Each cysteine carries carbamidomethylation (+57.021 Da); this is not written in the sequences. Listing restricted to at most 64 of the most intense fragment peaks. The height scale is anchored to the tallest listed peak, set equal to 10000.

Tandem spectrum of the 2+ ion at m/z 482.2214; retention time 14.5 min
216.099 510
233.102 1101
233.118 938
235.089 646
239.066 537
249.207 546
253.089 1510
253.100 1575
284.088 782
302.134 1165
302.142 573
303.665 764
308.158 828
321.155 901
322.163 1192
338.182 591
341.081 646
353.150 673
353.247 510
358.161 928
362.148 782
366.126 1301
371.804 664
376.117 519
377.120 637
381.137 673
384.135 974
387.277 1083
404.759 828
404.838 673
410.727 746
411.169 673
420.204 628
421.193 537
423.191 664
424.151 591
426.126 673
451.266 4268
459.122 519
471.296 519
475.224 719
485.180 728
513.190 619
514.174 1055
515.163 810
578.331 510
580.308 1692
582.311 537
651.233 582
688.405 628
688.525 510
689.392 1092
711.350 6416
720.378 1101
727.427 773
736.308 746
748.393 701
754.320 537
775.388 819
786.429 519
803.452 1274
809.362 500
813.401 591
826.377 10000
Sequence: HDMEIYR (confident, 99%)
Modified residues: none; Formula: C41H62N12O13S; Theoretical neutral mass: 962.4280 Da; Bond coverage: 5 of 6; Protein: Transketolase (tktb, A0A8C9ZAL0); Location: 219-225
Peak labels: y2-NH3 321.155, y2 338.182, b3-H2O 366.126, DME internal 376.117, b3 384.135, y3 451.266, y4 580.308, y5 711.350, y6 826.377

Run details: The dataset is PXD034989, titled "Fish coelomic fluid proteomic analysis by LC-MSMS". Digestion: trypsin. Instrument = timsTOF Pro.